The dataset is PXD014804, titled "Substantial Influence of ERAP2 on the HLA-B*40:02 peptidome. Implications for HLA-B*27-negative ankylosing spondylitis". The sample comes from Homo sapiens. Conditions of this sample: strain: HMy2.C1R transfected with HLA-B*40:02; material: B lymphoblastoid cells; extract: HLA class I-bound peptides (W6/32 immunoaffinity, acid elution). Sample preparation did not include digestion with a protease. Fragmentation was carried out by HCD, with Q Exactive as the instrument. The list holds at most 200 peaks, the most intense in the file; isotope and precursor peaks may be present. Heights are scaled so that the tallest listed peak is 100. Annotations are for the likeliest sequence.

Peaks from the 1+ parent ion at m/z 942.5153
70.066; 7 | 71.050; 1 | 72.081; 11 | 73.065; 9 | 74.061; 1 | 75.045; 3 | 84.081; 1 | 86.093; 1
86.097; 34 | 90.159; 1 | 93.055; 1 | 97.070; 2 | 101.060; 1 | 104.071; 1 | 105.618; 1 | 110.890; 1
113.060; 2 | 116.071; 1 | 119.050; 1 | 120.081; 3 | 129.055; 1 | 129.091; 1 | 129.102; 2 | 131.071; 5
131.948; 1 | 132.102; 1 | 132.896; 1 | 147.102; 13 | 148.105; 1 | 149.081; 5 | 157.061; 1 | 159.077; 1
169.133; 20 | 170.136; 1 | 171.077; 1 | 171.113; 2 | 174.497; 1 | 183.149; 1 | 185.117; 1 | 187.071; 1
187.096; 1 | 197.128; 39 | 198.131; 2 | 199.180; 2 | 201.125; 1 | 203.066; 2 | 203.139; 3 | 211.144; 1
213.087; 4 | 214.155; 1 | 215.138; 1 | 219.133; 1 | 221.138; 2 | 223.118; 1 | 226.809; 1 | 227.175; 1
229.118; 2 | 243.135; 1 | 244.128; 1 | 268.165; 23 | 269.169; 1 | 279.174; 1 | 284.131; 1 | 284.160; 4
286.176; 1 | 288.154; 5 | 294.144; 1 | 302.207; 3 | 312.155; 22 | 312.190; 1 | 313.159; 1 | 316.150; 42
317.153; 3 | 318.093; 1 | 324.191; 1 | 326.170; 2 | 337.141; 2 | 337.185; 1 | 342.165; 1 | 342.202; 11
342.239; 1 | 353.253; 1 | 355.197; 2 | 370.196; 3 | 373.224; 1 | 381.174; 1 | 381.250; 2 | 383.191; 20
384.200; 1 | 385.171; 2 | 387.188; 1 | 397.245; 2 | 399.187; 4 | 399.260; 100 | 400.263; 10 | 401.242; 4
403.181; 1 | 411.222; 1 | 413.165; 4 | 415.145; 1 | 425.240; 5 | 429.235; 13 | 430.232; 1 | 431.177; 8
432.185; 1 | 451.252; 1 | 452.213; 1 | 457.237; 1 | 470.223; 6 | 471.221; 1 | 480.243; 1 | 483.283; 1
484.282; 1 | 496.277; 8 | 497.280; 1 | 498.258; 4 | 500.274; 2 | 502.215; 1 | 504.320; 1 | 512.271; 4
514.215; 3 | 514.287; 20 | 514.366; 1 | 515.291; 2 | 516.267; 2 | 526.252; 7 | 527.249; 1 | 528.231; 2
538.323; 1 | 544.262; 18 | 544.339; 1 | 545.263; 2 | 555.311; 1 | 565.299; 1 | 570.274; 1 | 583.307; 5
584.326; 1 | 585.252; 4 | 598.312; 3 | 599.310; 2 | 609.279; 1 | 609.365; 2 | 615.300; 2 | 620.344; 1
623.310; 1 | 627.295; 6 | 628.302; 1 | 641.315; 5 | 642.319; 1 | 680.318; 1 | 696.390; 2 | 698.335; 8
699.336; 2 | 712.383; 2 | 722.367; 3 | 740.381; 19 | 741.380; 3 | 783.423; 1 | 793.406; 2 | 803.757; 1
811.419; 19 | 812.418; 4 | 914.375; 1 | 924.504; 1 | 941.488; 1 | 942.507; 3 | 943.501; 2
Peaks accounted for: 132.102: y1 +L; 203.139: y2 +A; 302.207: y3 +V; 399.260: y4 +P; 514.287: y5 +D; 203.066: b2 +SD; 316.150: b3 +I; 429.235: b4 +I; 544.262: b5 +D; 641.315: b6 +P; 740.381: b7 +V; 811.419: b8 +A; 381.250: y4-H2O; 496.277: y5-H2O; 609.365: y6-H2O; 411.222: b4-H2O; 526.252: b5-H2O; 623.310: b6-H2O; 722.367: b7-H2O; 793.406: b8-H2O; 288.154: a3; 401.242: a4; 516.267: a5; 712.383: a7; 783.423: a8; 924.504: precursor-H2O; 169.133: internal PV-CO; 171.113: internal VA; 197.128: internal PV; 199.180: internal II-CO; 201.125: internal DI-CO; 213.087: internal DP; 227.175: internal II; 229.118: internal DI; 268.165: internal PVA; 312.155: internal DPV; 326.170: internal IDP; 342.202: internal DII; 383.191: internal DPVA; 425.240: internal IDPV; 70.066: imm. P; 72.081: imm. V; 86.097: imm. L/I; 170.136: internal PV-CO 13C; 198.131: internal PV 13C; 269.169: internal PVA 13C; 313.159: internal DPV 13C; 317.153: b3 13C; 400.263: y4 13C; 497.280: y5-H2O 13C; 515.291: y5 13C; 545.263: b5 13C; 642.319: b6 13C; 741.380: b7 13C; 812.418: b8 13C
Likeliest peptide: SDIIDPVAL 0.99
PTMs: none | Chemical formula: C42H71N9O15 | Precursor mass error: +1.1 ppm | Bond coverage: 7 of 8 | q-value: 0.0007 | Measured neutral mass: 941.508 Da | Order not shown by the fragments: S1-D2